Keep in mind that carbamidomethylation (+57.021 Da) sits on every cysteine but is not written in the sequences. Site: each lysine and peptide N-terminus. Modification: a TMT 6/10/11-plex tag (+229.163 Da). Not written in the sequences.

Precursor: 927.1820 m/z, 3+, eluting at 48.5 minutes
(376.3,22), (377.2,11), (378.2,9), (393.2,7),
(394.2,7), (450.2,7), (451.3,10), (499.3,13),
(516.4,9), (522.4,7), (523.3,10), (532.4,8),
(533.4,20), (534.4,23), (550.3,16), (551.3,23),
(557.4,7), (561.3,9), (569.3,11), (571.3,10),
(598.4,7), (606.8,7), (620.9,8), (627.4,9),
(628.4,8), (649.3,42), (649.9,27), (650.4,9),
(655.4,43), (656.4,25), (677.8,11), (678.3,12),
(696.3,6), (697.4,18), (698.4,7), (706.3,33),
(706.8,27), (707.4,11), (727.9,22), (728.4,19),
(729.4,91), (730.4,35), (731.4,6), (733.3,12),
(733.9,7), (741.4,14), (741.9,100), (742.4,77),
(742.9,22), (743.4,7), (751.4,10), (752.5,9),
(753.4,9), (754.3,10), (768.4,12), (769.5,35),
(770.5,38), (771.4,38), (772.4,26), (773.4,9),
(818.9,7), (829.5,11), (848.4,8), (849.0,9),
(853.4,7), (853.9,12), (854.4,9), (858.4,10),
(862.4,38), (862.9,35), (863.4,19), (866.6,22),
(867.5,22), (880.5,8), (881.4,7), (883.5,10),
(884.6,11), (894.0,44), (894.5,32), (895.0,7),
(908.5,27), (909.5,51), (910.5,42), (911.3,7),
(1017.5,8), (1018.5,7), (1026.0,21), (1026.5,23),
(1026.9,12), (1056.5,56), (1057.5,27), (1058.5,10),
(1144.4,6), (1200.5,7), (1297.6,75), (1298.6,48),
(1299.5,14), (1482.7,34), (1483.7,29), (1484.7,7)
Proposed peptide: NQKPSQVNGAPGSPTEPAGQK - confident, 99%
Modified residues: only the fixed ones
Elemental formula: C111[13C]12H202N31[15N]3O38
Mass error: +0.3 ppm
Intensity explained: 43%
Bond coverage: 13 of 20
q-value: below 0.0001
Precursor neutral mass: 2778.524 Da
Residues the ladder does not order: N1-K3, P4-Q6, P14-T15, P17-A18, G19-Q20
Ions assigned: {"y1": 376.3, "y3": 561.3, "b6 2+": 571.3, "b7 2+": 620.9, "y11 2+": 649.3, "b8 2+": 677.8, "b9 2+": 706.3, "y5": 729.4, "y5 13C": 730.4, "b10 2+": 741.9, "y14 2+": 770.5, "b12 2+": 818.9, "b3": 829.5, "b13-H2O 2+": 853.4, "y6": 858.4, "b13 2+": 862.4, "b4-H2O": 908.5, "b4-NH3": 909.5, "b16 2+": 1026.5, "y8": 1056.5, "y8 13C": 1057.5, "y10": 1200.5, "y11": 1297.6, "y11 13C": 1298.6, "b10": 1482.7, "b10 13C": 1483.7}

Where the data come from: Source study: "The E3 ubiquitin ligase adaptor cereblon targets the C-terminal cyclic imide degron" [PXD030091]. The study covers Homo sapiens and Bos taurus. The sample: strain: HEK293T; material: cells. Cleavage enzyme: trypsin. Recorded with CID fragmentation (instrument: Orbitrap Fusion Lumos). Low-resolution MS/MS; allow 0.5 m/z on fragment masses.